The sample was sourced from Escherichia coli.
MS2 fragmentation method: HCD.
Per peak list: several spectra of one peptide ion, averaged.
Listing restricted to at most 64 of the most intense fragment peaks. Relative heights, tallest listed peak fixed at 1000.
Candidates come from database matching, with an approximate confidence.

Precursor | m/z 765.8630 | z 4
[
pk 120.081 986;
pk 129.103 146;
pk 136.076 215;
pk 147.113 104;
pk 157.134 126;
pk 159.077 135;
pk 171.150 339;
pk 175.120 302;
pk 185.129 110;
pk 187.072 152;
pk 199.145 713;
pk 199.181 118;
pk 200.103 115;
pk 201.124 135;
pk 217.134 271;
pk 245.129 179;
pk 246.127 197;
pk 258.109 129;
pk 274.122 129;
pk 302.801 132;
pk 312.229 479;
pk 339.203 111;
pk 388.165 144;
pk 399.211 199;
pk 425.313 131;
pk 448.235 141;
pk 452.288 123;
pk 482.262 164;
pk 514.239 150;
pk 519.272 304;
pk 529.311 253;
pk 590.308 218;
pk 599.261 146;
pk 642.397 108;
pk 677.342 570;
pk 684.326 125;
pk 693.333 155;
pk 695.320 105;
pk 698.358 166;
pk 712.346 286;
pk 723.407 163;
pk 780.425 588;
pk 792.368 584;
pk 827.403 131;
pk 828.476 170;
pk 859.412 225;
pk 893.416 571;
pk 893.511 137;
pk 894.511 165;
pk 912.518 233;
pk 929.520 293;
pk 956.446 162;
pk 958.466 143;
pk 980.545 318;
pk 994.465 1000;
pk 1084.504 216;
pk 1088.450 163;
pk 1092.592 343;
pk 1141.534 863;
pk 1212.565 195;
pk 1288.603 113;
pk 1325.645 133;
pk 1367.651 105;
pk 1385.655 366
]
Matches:
1. C[Carbamidomethyl]LNPGGIFVAQN[Deamidated]GVC[Carbamidomethyl]FLQQEEAIDSHR [99%]
Cleavages seen: 15 of 26
Protein match: Polyamine aminopropyltransferase (speE, P09158)
Residues: 181-207
Protein's organism: Escherichia coli
Order not shown by the fragments: C1-L2, V9-F16, A22-I23, S25-H26
Peak labels:
| m/z | ion |
|---|---|
| 175.120 | y1+ |
| 399.211 | y3+ |
| 514.239 | y4+ |
| 698.358 | y6+ |
| 827.403 | y7+ |
| 956.446 | y8+ |
| 1084.504 | y9+ |
| 1212.565 | y10+ |
| 1325.645 | y11+ |
| 1288.603 | y23++ |
| 274.122 | b2+ |
| 388.165 | b3+ |
| 599.261 | b6+ |
| 712.346 | b7+ |
| 859.412 | b8+ |
| 1385.655 | y25-NH3++ |
| 695.320 | b7-NH3+ |
| 246.127 | a2+ |
| 120.081 | imm. F |